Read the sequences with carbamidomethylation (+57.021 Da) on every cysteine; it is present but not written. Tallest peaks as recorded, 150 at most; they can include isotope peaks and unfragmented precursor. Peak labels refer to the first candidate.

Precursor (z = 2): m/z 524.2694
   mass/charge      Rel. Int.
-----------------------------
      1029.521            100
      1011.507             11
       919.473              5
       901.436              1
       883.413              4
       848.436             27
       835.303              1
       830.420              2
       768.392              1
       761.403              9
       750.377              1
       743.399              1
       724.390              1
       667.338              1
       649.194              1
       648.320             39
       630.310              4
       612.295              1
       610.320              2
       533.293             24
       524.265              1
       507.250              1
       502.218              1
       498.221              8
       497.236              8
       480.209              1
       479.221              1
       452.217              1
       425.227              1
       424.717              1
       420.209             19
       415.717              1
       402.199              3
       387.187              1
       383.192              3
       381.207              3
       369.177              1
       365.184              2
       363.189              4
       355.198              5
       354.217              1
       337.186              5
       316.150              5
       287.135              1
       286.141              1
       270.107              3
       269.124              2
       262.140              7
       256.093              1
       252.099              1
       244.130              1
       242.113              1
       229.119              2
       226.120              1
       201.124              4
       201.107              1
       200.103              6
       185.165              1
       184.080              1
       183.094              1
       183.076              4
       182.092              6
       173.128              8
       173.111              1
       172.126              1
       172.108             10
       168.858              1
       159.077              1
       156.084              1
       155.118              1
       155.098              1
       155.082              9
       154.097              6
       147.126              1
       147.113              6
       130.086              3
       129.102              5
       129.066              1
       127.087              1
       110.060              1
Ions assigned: 129.10 y1-H2O, 130.09 y1-NH3, 147.11 y1, 159.08 internal AS, 172.11 a2, 173.11 a2 isotope, 173.13 internal SL-CO, 182.09 b2-H2O, 183.08 b2-NH3, 183.09 b2-H2O isotope, 184.08 b2-NH3 isotope, 200.10 b2, 201.11 b2 isotope, 201.12 internal SL, 229.12 internal LD, 244.13 y2-H2O, 262.14 y2, 269.12 b3-H2O, 270.11 b3-NH3, 286.14 internal DLG, 287.14 b3, 316.15 y6-NH3^2, 363.19 y3, 381.21 y7^2, 383.19 b4-NH3, 387.19 internal ASLD, 402.20 y4-H2O, 415.72 y8-H2O^2, 420.21 y4, 424.72 y8^2, 497.24 b5-H2O, 498.22 b5-NH3, 533.29 y5, 610.32 b6-H2O, 630.31 y6-H2O, 648.32 y6, 667.34 b7-H2O, 743.40 y7-H2O, 761.40 y7, 768.39 b8-H2O, 830.42 y8-H2O, 848.44 y8, 883.41 b9-H2O, 919.47 y9
Possible sequences: {"QASLDLGTDK": "99%"}
Modifications: none
Chemical formula: C43H74N12O18
Calculated monoisotopic mass: 1046.5244 Da
Error: -0.1 ppm
Bond coverage: 9 of 9
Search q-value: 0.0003
Neutral mass: 1046.524 Da
Specificity: one end was not made by the enzyme

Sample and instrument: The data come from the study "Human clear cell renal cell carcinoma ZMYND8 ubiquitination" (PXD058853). Species of origin: Homo sapiens. Conditions of this sample: strain: HEK293T; material: cell lysate immunoprecipitate; genotype: overexpression of tagged ZMYND8, ubiquitin and SPOP. For digestion, trypsin was used. Mass spectrometer used: LTQ Orbitrap Elite. These are deconvoluted peaks, so an ion of higher charge, the precursor included, can appear at its 1+ m/z.